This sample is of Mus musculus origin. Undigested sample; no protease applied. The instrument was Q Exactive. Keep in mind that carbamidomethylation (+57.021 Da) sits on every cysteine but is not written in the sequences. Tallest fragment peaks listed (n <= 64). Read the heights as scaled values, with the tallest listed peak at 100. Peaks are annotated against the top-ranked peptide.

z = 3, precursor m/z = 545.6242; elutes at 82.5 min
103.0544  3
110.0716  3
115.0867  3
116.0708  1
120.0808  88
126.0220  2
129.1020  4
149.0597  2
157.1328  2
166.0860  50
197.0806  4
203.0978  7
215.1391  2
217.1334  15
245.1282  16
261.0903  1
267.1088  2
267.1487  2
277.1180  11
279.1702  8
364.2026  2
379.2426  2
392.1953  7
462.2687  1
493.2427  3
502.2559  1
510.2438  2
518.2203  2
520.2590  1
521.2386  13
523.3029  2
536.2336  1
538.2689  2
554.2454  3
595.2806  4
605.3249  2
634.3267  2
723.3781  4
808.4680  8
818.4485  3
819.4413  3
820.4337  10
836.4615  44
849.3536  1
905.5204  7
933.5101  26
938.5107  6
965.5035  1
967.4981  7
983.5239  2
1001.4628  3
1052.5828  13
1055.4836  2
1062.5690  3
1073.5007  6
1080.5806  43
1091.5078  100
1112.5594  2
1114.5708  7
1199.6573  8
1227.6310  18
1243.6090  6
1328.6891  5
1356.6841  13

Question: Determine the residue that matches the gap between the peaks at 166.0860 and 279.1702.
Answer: Peak-to-peak difference 113.0842; matches leucine or isoleucine (L/I), residue mass 113.0841.

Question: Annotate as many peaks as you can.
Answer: y1 +F (166.0860), y2 +I (279.1702), b3 +KIH (379.2426), b7 (723.3781), b8 +L (836.4615), b9 +P (933.5101), b10 +F (1080.5806), b11 +F (1227.6310), b12 +E (1356.6841), b8-18 (818.4485), b8-17 (819.4413), b10-18 (1062.5690), b11-18^2+ (605.3249), a8 (808.4680), a9 (905.5204), a10 (1052.5828), a11 (1199.6573), a12 (1328.6891), int(PF-28) (217.1334), int(PF) (245.1282), int(HE) (267.1088), int(FE) (277.1180), int(PFF) (392.1953), int(PFFE) (521.2386), imm(H) (110.0716), imm(F) (120.0808)

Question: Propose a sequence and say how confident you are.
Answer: KIHESAGLPFFEIF
Estimated confidence: firm

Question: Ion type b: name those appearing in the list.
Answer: b3, b7, b8, b9, b10, b11 and b12.

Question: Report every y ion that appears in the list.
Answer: y1 and y2.

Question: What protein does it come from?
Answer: Bifunctional 3'-phosphoadenosine 5'-phosphosulfate synthase 2 (Papss2, O88428), residues 135 to 148; number of other genes with the same peptide: 1.

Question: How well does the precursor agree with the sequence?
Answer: theoretical_mz=545.6241; error=+0.2 ppm.